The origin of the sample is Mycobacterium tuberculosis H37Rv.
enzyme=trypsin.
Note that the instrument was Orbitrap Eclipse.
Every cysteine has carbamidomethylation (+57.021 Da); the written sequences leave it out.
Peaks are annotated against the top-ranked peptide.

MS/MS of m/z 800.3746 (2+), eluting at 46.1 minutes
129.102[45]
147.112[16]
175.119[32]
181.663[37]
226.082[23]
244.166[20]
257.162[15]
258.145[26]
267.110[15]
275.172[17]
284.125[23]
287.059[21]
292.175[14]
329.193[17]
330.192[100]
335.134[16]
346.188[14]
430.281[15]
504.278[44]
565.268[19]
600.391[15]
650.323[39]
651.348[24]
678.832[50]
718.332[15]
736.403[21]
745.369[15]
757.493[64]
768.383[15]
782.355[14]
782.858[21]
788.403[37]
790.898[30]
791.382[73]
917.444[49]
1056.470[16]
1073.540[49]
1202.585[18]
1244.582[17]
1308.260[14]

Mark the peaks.
m/z 147.11: y1 +K
m/z 275.17: y2 +Q
m/z 504.28: y4 +TQ
m/z 651.35: y5 +F
m/z 788.40: y6 +H
m/z 917.44: y7 +E
m/z 1073.54: y9 +GV
m/z 1202.59: y10 +E
m/z 650.32: y11++ +P
m/z 678.83: y12++ +G
m/z 129.10: y1-H2O
m/z 257.16: y2-H2O
m/z 258.15: y2-NH3
m/z 226.08: b2-H2O
m/z 267.11: EH internal
m/z 284.13: GPE internal

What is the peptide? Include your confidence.
ENGPEGVEHFTQQK
How sure: 0.99

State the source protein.
Probable aldehyde dehydrogenase (Rv0223c, I6X8S7), residues 463 to 476.